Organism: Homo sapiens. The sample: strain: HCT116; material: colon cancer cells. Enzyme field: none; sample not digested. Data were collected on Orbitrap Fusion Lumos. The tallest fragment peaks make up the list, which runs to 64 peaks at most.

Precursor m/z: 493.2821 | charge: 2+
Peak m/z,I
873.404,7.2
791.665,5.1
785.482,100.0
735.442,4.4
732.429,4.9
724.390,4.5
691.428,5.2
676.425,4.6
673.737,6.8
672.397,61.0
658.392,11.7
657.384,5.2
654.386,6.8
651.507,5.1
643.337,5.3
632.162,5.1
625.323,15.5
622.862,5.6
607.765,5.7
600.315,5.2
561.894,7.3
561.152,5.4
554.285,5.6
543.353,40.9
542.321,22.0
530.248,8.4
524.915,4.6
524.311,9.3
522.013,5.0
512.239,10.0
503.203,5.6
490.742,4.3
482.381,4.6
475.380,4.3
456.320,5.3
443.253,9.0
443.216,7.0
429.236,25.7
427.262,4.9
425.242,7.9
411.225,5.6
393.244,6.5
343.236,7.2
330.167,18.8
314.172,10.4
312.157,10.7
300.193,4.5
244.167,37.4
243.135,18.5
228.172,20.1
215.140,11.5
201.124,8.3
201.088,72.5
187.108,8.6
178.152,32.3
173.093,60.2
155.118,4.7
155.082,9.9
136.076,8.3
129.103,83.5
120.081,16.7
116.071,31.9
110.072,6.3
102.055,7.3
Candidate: AEIESIVKP (very strong, 99%)
Mass error: +0.5 ppm; Matched intensity: 64%; Cleavages seen: 7 of 8; Measured neutral mass: 984.550 Da
Annotated peaks:
102.055: immonium E
116.071: y1
173.093: a2
201.088: b2
201.124: SI internal
215.140: EI-CO internal
228.172: VK internal
243.135: EI internal
244.167: y2
300.193: SIV internal
312.157: IES-H2O internal
314.172: b3
330.167: IES internal
343.236: y3
393.244: y7++
429.236: ESIV internal
443.216: b4
443.253: IESI internal
456.320: y4
512.239: b5-H2O
530.248: b5
543.353: y5
625.323: b6-H2O
643.337: b6
654.386: y6-H2O
672.397: y6
724.390: b7-H2O
785.482: y7